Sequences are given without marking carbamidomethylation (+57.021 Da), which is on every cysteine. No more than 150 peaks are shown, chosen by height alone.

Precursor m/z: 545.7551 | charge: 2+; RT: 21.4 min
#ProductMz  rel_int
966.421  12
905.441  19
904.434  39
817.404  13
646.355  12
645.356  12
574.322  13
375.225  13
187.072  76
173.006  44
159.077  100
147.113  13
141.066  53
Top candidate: GESGDAAQVEK (prob. 0.99)
PTMs: none; Molecular formula: C43H71N13O20; Theoretical neutral mass: 1089.4938 Da; Measured neutral mass: 1089.496 Da; Order not shown by the fragments: G1-E2, G4-D5, A7-Q8, V9-E10
Labelled peaks: 147.113 y1+, 159.077 a2+, 187.072 b2+, 375.225 y3+, 574.322 y5+, 645.356 y6+, 817.404 y8+, 904.434 y9+, 905.441 y9+ isotope

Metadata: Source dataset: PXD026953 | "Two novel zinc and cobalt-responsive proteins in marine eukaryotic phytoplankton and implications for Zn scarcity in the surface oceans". Log-phase biomass pooled from duplicate cultures; SDS/HEPES lysis, DTT/iodoacetamide, magnetic bead (SP3-like) cleanup, overnight trypsin digestion; reverse-phase LC-MS/MS on a Q Exactive, technical triplicate injections, spectral counting. Recorded for this sample: organism: Thalassiosira pseudonana; strain: CCMP1335; material: whole cells; treatment: zinc added (no cobalt); time: log phase; medium: EDTA-buffered trace metal seawater medium. For digestion, trypsin was used. For these measurements the instrument was Q Exactive.